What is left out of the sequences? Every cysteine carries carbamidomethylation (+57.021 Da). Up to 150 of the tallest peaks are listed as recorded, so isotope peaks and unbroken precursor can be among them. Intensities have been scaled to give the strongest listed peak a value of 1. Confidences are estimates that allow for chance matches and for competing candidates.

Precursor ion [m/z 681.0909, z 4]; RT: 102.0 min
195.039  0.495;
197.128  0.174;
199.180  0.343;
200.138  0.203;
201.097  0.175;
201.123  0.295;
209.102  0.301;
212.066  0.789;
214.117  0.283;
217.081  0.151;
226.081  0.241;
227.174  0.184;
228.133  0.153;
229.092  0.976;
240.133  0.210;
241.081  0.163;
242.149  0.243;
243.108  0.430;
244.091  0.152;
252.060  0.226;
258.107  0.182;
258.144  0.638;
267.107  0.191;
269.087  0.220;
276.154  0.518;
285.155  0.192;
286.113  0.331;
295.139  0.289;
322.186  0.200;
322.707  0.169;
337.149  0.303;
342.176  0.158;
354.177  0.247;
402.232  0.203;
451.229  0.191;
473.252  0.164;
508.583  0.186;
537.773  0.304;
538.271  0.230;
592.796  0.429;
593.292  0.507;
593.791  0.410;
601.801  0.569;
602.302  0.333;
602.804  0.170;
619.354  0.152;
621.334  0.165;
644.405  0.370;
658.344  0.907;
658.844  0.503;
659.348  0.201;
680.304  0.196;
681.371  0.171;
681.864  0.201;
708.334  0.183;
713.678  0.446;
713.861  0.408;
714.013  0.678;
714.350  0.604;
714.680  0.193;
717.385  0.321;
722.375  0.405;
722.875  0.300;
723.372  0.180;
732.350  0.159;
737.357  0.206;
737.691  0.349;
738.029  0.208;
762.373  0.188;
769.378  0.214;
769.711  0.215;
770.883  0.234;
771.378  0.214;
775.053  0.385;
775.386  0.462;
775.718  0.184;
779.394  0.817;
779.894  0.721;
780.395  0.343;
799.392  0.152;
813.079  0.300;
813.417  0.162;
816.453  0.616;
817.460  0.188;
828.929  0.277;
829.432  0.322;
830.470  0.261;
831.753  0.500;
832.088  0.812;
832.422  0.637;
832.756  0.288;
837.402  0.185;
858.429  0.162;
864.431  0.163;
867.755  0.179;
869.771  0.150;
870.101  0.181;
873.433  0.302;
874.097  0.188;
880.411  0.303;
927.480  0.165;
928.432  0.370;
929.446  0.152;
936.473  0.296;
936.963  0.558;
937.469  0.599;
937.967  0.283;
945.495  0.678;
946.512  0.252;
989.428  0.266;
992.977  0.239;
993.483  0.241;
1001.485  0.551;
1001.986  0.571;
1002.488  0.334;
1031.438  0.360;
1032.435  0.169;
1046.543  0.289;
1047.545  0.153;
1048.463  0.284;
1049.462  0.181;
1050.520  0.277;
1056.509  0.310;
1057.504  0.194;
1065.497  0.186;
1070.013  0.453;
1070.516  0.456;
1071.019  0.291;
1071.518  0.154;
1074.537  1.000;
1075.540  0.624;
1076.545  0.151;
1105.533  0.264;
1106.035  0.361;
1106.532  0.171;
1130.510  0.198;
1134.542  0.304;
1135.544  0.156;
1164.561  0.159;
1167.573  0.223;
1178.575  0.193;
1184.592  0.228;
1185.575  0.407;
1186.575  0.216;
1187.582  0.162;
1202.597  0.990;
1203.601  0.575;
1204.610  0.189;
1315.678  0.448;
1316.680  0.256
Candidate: NNGLLAHESEVNQLQEEGDRLVEK
Est. probability: 99%
Mods: none; Error: -0.8 ppm; Explained intensity: 75%; Backbone bonds with an ion: 18 of 23; Source protein: Envoplakin-like (LOC115575925, A0A671U1Y1); Position in protein: 254-277; Order taken from the database: S9-E10, G18-D19, R20-V22, E23-K24
Peak labels: y9 at 1074.54, y10 at 1202.60, b2 at 229.09, y11 2+ at 658.34, y13 2+ at 779.39, y22 3+ 13C at 832.09, b2-NH3 at 212.07, y13 2+ 13C at 779.89, y18 3+ 13C at 714.01, y8 at 945.50, y2-H2O at 258.14, y22 3+ 13C2 at 832.42, y9 13C at 1075.54, y7 at 816.45, y18 3+ 13C2 at 714.35, y16 2+ 13C at 937.47, y10 13C at 1203.60, y17 2+ 13C at 1001.99, y10 2+ at 601.80, y16 2+ at 936.96, y17 2+ at 1001.49, y2 at 276.15, y10-NH3 2+ at 593.29, y11 2+ 13C at 658.84, y22 3+ at 831.75, y20 3+ 13C at 775.39, y18 2+ 13C at 1070.52, y18 2+ at 1070.01, y11 at 1315.68, y18 3+ at 713.68, internal NQ at 243.11, y10-H2O 2+ at 592.80, y10-NH3 2+ 13C at 593.79, y12-NH3 2+ at 713.86, y10-NH3 at 1185.58, y12 2+ at 722.38, y20 3+ at 775.05, y5 at 644.41, y19 2+ 13C at 1106.04, y19 3+ 13C at 737.69, internal LL-CO at 199.18, y13 2+ 13C2 at 780.40, y17 2+ 13C2 at 1002.49, y10 2+ 13C at 602.30, b3 at 286.11, y14 2+ 13C at 829.43, y9 2+ at 537.77, b16-NH3 2+ at 880.41, internal AH at 209.10, y12 2+ 13C at 722.88, y18 2+ 13C2 at 1071.02, y22 3+ 13C3 at 832.76, b10-NH3 at 1048.46, internal VN at 214.12, y16 2+ 13C2 at 937.97, y14 2+ at 828.93, y19 2+ at 1105.53, y11 13C at 1316.68, internal QL at 242.15, y17-NH3 2+ 13C at 993.48, y17-NH3 2+ at 992.98, y13-NH3 2+ at 770.88, y9 2+ 13C at 538.27, y10-H2O at 1184.59, b3-NH3 at 269.09, y10-NH3 13C at 1186.58, y13-NH3 2+ 13C at 771.38, y19 3+ 13C2 at 738.03, y19 3+ at 737.36, y11 2+ 13C2 at 659.35, internal LAH at 322.19, y18 3+ 13C3 at 714.68, internal NGL at 285.16, internal HE at 267.11, internal LAHE at 451.23, y10 13C2 at 1204.61, y7 13C at 817.46, b10 at 1065.50, internal LL at 227.17, y20 3+ 13C2 at 775.72, internal QE at 258.11, y23 3+ 13C at 870.10, b10-NH3 13C at 1049.46, y12 2+ 13C2 at 723.37, a2 at 201.10, y19 2+ 13C2 at 1106.53, y10 2+ 13C2 at 602.80, y5 2+ at 322.71, y8-H2O at 927.48, y8 2+ at 473.25, y10-NH3 13C2 at 1187.58, b11 at 1164.56, internal VNQ at 342.18, y18 2+ 13C3 at 1071.52, internal ES at 217.08, y9 13C2 at 1076.55, y23 3+ at 869.77

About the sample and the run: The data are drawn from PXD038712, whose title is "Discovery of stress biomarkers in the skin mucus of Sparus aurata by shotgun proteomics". Sample organism: Sparus aurata. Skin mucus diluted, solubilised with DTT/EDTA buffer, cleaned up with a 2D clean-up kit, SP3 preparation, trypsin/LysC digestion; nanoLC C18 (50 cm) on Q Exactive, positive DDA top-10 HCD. Recorded for this sample: material: skin mucus; treatment: hypoxia. Cleavage enzyme: trypsin. Instrument = Q Exactive.